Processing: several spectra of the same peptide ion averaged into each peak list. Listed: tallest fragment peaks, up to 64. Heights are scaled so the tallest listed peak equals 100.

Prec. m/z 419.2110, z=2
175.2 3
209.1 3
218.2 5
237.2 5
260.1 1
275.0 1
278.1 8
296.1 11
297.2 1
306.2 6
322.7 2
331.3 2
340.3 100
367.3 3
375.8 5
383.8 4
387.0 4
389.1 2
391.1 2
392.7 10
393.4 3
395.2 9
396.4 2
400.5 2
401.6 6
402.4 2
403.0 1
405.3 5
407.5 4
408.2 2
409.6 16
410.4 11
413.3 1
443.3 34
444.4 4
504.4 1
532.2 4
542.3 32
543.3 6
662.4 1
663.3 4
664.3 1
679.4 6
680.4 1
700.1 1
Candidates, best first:
- SAHVHMR - 99%
Modifications: none
Elemental formula: C34H56N14O9S
Calculated monoisotopic mass: 836.4075 Da
Share of listed intensity explained: 70%
Fragment annotation:
175.2  y1
278.1  b3-18
296.1  b3
306.2  y2
340.3  y5(2+)
375.8  y6(2+)
395.2  b4
396.4  b4 M+1
443.3  y3
444.4  y3 M+1
532.2  b5
542.3  y4
543.3  y4 M+1
663.3  b6
664.3  b6 M+1
679.4  y5
680.4  y5 M+1

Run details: The biological source of the sample is Rattus norvegicus. Peptides were fragmented with CID. Expect fragment mass errors of up to 0.5 m/z.